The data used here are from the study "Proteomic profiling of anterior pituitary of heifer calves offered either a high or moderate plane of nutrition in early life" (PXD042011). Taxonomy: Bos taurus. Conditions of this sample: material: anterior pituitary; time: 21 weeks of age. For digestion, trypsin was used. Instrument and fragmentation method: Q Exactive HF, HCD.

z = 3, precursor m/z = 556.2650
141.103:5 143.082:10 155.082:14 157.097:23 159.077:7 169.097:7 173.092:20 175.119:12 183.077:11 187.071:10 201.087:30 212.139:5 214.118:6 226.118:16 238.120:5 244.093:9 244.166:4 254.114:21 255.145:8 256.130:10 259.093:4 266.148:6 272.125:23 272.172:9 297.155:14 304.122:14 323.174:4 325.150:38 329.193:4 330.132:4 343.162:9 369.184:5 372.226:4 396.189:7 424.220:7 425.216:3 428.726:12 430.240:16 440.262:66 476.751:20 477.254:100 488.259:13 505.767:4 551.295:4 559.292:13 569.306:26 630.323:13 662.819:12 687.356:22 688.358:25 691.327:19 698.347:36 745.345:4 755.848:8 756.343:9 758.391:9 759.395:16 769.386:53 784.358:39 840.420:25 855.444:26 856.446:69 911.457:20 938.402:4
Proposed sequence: VGEGPGPRGDDAETGPR
Reliability: firm, 99%
Next best: none close
Molecular formula: C67H107N23O27; Theoretical neutral mass: 1665.7707 Da; Mass error: +1.5 ppm; Bond coverage: 11 of 16; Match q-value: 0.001; Neutral mass: 1665.773 Da; Termini: one end was not made by the enzyme; Order not fixed by the main ion series: P5-D10
Assigned peaks: 784.358 y16^2 | 325.150 b4-H2O | 157.097 b2 | 691.327 y14^2 | 430.240 y4 | 630.323 y6 | 559.292 y5 | 175.119 y1 | 662.819 y13^2 | 256.130 internal-TGP | 343.162 b4 | 272.172 y2 | 244.093 internal-GEG | 756.343 y15^2 iso1 | 755.848 y15^2 | 255.145 y2-NH3 | 238.120 internal-TGP-H2O | 745.345 y7 | 329.193 y3